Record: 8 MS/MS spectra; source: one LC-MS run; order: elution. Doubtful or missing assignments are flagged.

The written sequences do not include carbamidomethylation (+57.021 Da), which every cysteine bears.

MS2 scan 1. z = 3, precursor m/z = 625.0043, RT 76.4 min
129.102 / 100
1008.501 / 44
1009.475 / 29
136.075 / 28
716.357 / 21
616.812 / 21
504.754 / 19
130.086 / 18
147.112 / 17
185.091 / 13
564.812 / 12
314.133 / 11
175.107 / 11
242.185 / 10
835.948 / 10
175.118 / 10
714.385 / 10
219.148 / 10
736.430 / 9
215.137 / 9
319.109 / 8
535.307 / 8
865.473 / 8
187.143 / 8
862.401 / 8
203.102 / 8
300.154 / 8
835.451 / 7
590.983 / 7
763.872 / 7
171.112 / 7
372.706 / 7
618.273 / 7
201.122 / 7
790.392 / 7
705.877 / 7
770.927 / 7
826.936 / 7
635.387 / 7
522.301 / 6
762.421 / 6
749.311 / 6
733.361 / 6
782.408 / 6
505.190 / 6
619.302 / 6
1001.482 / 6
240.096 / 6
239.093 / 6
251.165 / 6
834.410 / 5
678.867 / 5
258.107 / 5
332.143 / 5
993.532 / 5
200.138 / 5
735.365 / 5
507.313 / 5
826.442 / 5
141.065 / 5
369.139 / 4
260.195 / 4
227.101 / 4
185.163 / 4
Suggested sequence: TTELAIDIRDNELRGR with an M+1 precursor
Confidence in the match: probable
Theoretical neutral mass: 1870.9861 Da | Residues whose order the peaks leave open: I6-D7, I8-D10, N11-E12, L13-G15
Explained peaks:
175.107  a2
175.118  y1
185.091  b2-H2O
203.102  b2
251.165  y4++
314.133  b3-H2O
332.143  b3
372.706  y6++
564.812  y9++
590.983  y15+++
678.867  y11++
705.877  y12-NH3++
714.385  y12++
770.927  y13++
826.442  y14-H2O++
826.936  y14-NH3++
835.451  y14++
835.948  y14++ isotope

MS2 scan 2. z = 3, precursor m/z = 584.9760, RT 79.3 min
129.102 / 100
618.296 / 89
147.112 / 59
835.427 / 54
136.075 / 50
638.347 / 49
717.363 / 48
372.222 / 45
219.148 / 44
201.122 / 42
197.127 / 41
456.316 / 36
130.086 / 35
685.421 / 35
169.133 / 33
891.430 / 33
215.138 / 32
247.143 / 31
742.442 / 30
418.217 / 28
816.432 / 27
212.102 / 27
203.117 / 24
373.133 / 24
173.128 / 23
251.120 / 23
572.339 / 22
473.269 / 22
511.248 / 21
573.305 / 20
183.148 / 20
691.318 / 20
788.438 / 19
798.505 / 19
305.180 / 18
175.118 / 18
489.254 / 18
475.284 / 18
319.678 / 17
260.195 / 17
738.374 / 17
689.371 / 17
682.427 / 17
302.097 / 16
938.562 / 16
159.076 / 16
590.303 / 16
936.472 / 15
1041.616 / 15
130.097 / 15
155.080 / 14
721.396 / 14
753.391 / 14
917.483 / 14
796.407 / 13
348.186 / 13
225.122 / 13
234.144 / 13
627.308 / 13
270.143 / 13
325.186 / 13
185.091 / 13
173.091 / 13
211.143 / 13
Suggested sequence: unassigned

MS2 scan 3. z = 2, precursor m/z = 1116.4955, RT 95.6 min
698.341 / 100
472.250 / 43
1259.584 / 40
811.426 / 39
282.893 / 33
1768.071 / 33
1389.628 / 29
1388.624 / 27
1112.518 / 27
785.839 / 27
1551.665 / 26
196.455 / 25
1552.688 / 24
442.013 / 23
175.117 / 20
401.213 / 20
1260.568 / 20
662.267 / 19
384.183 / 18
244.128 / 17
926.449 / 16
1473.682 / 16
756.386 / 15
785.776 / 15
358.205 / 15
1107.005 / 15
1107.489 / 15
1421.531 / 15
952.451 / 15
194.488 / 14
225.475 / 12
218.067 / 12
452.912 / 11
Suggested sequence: no reliable match

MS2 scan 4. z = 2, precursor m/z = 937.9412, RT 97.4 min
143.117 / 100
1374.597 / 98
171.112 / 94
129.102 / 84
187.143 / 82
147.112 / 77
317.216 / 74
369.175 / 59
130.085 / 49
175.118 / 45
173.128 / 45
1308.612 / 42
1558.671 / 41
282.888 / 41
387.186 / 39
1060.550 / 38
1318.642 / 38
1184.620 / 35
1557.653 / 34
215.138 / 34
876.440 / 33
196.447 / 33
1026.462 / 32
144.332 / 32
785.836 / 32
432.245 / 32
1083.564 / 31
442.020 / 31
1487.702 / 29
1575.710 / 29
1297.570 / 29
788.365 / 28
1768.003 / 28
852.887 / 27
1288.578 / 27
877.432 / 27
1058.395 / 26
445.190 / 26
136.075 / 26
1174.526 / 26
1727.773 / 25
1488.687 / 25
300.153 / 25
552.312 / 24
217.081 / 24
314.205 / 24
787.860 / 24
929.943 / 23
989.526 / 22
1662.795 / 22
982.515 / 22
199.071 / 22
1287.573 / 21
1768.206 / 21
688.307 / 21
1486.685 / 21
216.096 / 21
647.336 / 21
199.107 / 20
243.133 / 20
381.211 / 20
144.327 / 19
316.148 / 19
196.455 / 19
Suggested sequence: no reliable match

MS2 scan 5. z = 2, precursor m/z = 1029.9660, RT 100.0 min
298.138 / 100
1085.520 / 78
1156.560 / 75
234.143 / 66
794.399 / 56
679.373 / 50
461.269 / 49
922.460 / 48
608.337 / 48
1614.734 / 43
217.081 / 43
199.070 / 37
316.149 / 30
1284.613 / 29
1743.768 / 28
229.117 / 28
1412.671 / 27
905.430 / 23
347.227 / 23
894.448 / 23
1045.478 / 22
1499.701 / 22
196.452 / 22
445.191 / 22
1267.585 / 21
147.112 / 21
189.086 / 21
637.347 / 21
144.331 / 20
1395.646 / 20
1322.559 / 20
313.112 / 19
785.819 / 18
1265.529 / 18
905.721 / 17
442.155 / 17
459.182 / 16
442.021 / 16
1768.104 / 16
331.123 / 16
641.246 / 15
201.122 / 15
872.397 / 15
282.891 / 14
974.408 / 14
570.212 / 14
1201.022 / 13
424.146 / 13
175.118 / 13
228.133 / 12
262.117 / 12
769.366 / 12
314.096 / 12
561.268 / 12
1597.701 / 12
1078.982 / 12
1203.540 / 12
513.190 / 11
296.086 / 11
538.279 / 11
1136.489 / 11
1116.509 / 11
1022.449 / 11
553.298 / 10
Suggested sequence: none found

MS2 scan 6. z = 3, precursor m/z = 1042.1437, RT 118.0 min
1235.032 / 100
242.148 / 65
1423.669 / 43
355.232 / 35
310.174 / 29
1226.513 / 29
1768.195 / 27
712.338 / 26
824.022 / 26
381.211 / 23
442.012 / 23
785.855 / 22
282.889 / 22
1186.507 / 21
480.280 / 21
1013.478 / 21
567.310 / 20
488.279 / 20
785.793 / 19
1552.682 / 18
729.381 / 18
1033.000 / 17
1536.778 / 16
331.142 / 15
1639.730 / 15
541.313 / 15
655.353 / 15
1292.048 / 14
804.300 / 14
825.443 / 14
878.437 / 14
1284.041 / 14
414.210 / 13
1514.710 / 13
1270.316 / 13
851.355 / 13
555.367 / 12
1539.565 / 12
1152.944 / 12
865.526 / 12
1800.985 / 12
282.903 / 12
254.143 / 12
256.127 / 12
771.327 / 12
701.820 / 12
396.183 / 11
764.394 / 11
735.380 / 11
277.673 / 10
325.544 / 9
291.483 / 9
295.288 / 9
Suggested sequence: unidentified

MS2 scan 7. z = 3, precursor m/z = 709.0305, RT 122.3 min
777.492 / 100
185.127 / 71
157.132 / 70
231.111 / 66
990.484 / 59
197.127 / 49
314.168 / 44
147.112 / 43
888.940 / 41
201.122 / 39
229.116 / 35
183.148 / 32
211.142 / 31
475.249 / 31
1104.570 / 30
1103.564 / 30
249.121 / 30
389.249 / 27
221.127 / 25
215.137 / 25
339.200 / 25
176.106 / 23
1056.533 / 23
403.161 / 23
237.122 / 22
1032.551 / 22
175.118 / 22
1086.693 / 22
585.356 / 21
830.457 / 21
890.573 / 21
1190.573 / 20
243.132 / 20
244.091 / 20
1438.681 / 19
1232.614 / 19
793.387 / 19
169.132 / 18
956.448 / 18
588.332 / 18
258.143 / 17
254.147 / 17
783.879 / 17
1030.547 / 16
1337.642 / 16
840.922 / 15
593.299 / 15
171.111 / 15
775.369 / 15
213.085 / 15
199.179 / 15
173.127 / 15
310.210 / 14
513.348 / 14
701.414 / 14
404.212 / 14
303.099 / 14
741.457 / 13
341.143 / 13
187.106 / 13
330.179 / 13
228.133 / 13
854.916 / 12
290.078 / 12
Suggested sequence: FTVPLQTFCSSDLDRPLK with an M+1 precursor
Confidence in the match: probable
Theoretical neutral mass: 2123.0721 Da | Residues whose order the peaks leave open: F1-T2, P4-L5, S10-D12, L13-D14, R15-L17
Explained peaks:
147.112  y1
221.127  a2
231.111  b2-H2O
249.121  b2
310.210  int VPL
330.179  b3-H2O
339.200  int PLQ
513.348  y4
741.457  y6
775.369  y13-NH3++
783.879  y13++
888.940  y15++
1030.547  y9
1190.573  y10
1337.642  y11
1438.681  y12
Probable second peptide in the scan: ALEICELLAQEK/2 at m/z 708.87, with b2 185.127, b3 314.168, y3 404.212, y4 475.249, y5 588.332, y6 701.414, y7 830.457, y8 990.484, y9 1103.564, y10 1232.614

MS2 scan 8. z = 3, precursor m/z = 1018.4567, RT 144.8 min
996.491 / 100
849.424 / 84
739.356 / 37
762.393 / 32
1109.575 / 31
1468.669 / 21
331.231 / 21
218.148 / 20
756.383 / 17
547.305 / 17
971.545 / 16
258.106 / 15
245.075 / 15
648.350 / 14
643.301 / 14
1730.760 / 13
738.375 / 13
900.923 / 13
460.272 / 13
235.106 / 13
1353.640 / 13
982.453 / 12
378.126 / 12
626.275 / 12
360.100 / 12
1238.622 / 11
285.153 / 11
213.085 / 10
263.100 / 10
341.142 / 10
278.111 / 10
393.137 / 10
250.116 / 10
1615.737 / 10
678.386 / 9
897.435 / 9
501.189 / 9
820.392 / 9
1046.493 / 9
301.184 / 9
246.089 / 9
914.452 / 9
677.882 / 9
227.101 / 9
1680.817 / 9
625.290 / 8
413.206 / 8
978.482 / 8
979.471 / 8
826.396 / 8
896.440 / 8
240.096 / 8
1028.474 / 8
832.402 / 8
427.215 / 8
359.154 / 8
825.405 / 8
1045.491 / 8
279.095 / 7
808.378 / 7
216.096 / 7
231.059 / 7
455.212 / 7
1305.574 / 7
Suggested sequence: not identified

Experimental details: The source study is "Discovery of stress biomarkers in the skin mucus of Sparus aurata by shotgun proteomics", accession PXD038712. Sample from Sparus aurata. Sample conditions: material: skin mucus; treatment: repeated net-handling. The peptides come from proteins digested with trypsin. Measurements were performed with Q Exactive as the instrument.